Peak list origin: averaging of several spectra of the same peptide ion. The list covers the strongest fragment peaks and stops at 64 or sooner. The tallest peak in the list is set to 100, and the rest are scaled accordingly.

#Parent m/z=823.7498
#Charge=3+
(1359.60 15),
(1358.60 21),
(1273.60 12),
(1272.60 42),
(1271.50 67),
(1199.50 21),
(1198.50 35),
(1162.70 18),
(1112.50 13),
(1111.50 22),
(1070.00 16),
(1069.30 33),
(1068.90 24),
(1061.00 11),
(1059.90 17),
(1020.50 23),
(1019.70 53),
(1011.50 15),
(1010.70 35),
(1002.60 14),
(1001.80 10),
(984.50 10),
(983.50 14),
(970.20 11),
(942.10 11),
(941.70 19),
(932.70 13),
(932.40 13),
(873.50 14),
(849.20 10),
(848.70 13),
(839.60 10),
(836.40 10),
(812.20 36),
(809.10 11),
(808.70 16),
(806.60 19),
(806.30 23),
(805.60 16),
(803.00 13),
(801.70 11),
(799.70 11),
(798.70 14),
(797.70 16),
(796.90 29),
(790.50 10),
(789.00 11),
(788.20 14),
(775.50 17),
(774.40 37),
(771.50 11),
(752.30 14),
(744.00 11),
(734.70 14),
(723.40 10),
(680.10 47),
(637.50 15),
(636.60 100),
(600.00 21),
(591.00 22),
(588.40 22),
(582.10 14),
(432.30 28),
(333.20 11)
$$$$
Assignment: WHGGIATIFQSPGDEVWGVVWK (prob. 0.99)
Molecular formula: C118H165N29O30
Intensity explained: 59%
Annotated peaks:
| m/z | ion |
|---|---|
| 333.20 | y2 |
| 432.30 | y3 |
| 588.40 | y5 |
| 600.00 | b11^2 |
| 636.60 | y11^2 |
| 680.10 | y12^2 |
| 723.40 | b7 |
| 744.00 | y13^2 |
| 774.40 | y6 |
| 775.50 | y6 isotope |
| 836.40 | b8 |
| 848.70 | b16^2 |
| 873.50 | y7 |
| 932.40 | b17-18^2 |
| 941.70 | b17^2 |
| 970.20 | b18^2 |
| 983.50 | b9 |
| 1002.60 | y8 |
| 1010.70 | b19-18^2 |
| 1019.70 | b19^2 |
| 1069.30 | b20^2 |
| 1111.50 | b10 |
| 1112.50 | b10 isotope |
| 1198.50 | b11 |
| 1199.50 | b11 isotope |
| 1271.50 | y11 |
| 1272.60 | y11 isotope |
| 1358.60 | y12 |
| 1359.60 | y12 isotope |

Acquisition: The sample was sourced from Rattus norvegicus. Note that fragmentation was by CID. MS2 resolution: low (0.5 m/z tolerance).